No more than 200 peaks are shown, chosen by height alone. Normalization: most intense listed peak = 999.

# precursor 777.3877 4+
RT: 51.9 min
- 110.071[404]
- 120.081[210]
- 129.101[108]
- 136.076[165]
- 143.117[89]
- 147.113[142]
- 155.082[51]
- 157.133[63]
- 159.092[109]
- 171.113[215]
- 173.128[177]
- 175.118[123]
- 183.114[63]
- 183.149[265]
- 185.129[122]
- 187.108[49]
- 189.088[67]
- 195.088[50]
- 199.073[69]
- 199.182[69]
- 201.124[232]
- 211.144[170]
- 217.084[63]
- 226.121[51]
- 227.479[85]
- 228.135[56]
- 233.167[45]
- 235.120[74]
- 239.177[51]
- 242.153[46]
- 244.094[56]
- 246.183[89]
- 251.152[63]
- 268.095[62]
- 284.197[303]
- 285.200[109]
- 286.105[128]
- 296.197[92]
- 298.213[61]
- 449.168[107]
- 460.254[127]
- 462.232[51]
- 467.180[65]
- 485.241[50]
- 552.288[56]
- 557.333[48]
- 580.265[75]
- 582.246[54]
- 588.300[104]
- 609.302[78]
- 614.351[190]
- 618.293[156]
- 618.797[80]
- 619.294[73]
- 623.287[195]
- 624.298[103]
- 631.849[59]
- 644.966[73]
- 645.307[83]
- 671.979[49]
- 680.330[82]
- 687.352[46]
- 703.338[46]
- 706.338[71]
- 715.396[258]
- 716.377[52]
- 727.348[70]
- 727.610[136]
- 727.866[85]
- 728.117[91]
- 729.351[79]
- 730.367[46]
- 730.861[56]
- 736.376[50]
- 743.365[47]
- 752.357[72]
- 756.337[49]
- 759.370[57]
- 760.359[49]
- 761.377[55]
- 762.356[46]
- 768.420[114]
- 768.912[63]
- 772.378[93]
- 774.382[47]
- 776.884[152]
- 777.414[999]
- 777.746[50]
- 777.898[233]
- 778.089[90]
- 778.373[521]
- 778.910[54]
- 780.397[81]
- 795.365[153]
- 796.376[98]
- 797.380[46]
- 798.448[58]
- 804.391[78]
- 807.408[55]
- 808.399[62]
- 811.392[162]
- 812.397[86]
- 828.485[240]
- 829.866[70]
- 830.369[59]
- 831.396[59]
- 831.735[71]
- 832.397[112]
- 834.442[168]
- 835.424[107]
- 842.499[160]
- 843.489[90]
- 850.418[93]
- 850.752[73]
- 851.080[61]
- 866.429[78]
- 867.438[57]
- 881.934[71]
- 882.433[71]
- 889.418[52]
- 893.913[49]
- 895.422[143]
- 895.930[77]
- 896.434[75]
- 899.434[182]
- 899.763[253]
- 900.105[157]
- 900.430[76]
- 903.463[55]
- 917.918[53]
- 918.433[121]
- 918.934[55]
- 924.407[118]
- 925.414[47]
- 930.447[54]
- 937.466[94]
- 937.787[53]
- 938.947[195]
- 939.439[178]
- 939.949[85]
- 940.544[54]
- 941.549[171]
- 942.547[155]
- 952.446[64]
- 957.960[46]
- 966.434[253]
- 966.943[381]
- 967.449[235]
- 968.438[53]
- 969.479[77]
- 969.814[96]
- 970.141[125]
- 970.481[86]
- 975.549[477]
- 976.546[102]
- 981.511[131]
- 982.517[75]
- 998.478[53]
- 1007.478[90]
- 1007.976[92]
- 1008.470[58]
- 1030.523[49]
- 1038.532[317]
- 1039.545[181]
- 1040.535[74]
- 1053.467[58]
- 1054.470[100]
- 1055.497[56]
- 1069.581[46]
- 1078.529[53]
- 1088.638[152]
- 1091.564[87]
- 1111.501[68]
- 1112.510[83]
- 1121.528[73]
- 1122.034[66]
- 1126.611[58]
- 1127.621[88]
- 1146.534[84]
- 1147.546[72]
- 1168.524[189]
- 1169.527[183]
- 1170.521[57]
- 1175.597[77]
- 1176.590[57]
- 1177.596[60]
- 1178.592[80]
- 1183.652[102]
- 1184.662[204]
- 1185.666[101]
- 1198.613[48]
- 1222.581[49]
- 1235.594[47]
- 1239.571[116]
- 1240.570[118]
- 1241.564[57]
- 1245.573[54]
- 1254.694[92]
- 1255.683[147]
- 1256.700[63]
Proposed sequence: ISPLFGHLDLHSGGQSGPMHGFGFGLPTSR
Est. probability: 90%
Other contenders: -
Mods: none | Calculated monoisotopic mass: 3105.5243 Da | Intensity explained: 25% | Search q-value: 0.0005 | Protein match: Branched-chain alpha-ketoacid dehydrogenase kinase (BCKDK, Q2KJG8)
Fragment ions: 110.07 [imm. H]; 120.08 [imm. F]; 173.13 [a2]; 175.12 [y1]; 183.11 [b2-H2O]; 201.12 [b2]; 460.25 [y4]; 588.30 [y11^2]; 671.98 [y20^3]; 716.38 [b14^2]; 730.86 [y14^2]; 774.38 [y15^2]; 780.40 [b15^2]; 831.40 [y24^3]; 831.74 [y24^3 13C]; 834.44 [y8]; 850.42 [y25^3]; 850.75 [y25^3 13C]; 851.08 [y25^3 13C2]; 895.42 [y18^2]; 895.93 [y18^2 13C]; 896.43 [y18^2 13C2]; 899.43 [y26^3]; 899.76 [y26^3 13C]; 900.11 [y26^3 13C2]; 930.45 [y19-NH3^2]; 938.95 [y19^2]; 957.96 [b19-NH3^2]; 969.48 [y28^3]; 969.81 [y28^3 13C]; 970.14 [y28^3 13C2]; 970.48 [y28^3 13C3]; 981.51 [y9]; 982.52 [y9 13C]; 998.48 [y29^3]; 1007.48 [y20^2]; 1007.98 [y20^2 13C]; 1008.47 [y20^2 13C2]; 1038.53 [y10]; 1039.55 [y10 13C]; 1055.50 [y21-NH3^2]; 1112.51 [y22-H2O^2]; 1121.53 [y22^2]; 1122.03 [y22^2 13C]; 1175.60 [y11]; 1176.59 [y11 13C]; 1177.60 [y11 13C2]; 1178.59 [y11 13C3]
Probable second peptide in the scan: DTSYLFITGPDVVK (2+), giving 147.11 [y1]; 217.08 [b2]; 246.18 [y2]; 467.18 [b4]; 557.33 [y5]; 580.27 [b5]; 614.35 [y6]; 715.40 [y7]; 828.49 [y8]; 975.55 [y9]; 1088.64 [y10]

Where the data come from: The analysed material came from Bos taurus. Sample conditions: strain: Holstein; material: rumen epithelium. Enzyme used for proteolysis: trypsin. For these measurements the instrument was Q Exactive HF and fragmentation was done by HCD.